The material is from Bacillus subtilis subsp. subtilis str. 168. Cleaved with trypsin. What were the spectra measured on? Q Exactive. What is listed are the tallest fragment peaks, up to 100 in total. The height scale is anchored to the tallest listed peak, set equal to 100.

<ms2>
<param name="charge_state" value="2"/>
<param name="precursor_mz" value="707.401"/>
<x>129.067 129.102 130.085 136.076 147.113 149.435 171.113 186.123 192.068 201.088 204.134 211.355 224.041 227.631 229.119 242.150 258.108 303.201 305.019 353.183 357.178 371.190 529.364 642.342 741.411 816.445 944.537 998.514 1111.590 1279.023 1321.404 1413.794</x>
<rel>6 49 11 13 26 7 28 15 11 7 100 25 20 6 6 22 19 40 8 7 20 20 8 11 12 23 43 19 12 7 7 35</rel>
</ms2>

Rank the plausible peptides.
IGAEVKDGDLLVGK - almost certain

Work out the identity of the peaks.
204.134 (y2) | 129.102 (y1-H2O) | 944.537 (y9) | 303.201 (y3) | 1413.794 (precursor) | 171.113 (b2) | 147.113 (y1) | 816.445 (y8) | 242.150 (b3) | 371.190 (b4) | 357.178 (int GAEV) | 258.108 (int GAE) | 998.514 (b10) | 186.123 (y2-H2O) | 1111.590 (b11) | 642.342 (y13-NH3++) | 130.085 (y1-NH3) | 529.364 (y5) | 353.183 (b4-H2O) | 201.088 (int AE) | 229.119 (int EV) | 129.067 (int GA)

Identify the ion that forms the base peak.
mz=204.134; ion=y2; description=the last 2 residues (GK), charge 1+

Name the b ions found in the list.
b2, b3, b4, b10 and b11.

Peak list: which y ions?
y1, y2, y3, y5, y8 and y9.